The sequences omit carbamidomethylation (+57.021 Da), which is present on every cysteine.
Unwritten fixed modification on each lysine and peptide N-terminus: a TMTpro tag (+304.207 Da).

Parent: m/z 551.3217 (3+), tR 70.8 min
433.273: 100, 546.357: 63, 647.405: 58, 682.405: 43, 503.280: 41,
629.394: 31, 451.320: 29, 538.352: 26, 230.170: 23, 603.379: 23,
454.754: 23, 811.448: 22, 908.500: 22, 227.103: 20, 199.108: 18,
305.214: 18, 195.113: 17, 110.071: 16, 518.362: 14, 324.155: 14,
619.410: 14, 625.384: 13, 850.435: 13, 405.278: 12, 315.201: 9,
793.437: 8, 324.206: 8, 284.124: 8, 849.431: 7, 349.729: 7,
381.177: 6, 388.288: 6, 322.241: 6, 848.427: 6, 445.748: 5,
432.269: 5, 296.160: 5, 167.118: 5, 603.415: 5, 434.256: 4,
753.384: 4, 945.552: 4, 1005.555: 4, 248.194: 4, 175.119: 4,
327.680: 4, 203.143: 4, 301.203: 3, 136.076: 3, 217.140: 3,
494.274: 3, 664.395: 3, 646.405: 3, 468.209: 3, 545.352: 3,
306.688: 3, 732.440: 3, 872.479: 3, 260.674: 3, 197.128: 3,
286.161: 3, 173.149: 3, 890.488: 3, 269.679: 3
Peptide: QLTPPEGSSK
Reliability: 99%
Modifications: only the fixed ones
Chemical formula: C60[13C]14H124N14[15N]4O23
Precursor mass error: -0.3 ppm
Explained intensity: 77%
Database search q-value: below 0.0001
Neutral mass: 1650.943 Da
Stretches of unproven order: none
Assigned peaks:
b1+: 433.273
b2+: 546.357
b3+: 647.405
y4+: 682.405
y7++: 503.280
b3-H2O+: 629.394
y1+: 451.320
y2+: 538.352
y6++: 454.754
y5+: 811.448
y6+: 908.500
internal-PE: 227.103
internal-TP: 199.108
intact tag: 305.214
internal-PP: 195.113
a2+: 518.362
internal-PPE: 324.155
a3+: 619.410
y3+: 625.384
a1+: 405.278
y5-H2O+: 793.437
internal-PEG: 284.124
internal-PPEG: 381.177
y6-H2O++: 445.748
internal-TPP: 296.160
internal-PP-CO: 167.118
y7+: 1005.555
y7-H2O++: 494.274
y4-H2O+: 664.395
internal-PPEGS: 468.209
y2-H2O++: 260.674
y6-H2O+: 890.488
y2++: 269.679

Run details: The sample comes from Homo sapiens. Digestion was done with trypsin. Measured on Orbitrap Exploris 480 (HCD).